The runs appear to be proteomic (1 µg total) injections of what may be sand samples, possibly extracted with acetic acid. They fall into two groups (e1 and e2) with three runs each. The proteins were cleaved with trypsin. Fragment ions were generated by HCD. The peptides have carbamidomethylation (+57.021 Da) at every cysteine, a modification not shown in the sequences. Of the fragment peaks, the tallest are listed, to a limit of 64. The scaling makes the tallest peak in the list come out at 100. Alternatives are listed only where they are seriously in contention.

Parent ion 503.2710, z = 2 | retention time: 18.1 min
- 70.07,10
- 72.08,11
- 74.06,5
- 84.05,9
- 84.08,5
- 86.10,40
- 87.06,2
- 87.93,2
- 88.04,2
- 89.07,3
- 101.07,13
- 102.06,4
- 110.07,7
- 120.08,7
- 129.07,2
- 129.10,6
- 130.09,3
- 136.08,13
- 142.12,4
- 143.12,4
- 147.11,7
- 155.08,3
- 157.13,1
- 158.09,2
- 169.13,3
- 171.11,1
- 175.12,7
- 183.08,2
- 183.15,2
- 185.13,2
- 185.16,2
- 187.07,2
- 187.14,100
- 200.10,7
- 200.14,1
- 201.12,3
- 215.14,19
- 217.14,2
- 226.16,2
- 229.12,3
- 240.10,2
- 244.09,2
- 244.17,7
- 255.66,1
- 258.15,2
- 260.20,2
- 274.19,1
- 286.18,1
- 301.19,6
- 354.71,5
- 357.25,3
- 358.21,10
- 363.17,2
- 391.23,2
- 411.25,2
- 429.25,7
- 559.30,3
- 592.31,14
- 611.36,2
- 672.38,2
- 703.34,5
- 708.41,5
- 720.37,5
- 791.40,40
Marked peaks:
  147.11 y1+
  244.17 y2+
  301.19 y3+
  358.21 y4+
  429.25 y5+
  592.31 y6+
  720.37 y7+
  791.40 y8+
  215.14 b2+
  286.18 b3+
  129.10 y1-H2O+
  130.09 y1-NH3+
  226.16 y2-H2O+
  703.34 y7-NH3+
  74.06 a1+
  187.14 a2+
  129.07 int. AG
  155.08 int. GP
  157.13 int. IA-CO
  185.13 int. IA
  200.10 int. AQ
  363.17 int. AQY
  70.07 imm P
  84.05 imm Q-NH3
  84.08 imm K-NH3
  86.10 imm L/I
  101.07 imm Q
  136.08 imm Y
Sequences that fit:
  TIAQYAGGPK | 99%
Formula: C45H72N12O14
Monoisotopic mass: 1004.5291 Da
Precursor error: -1.6 ppm
Matched intensity: 76%
Bond coverage: 8 of 9
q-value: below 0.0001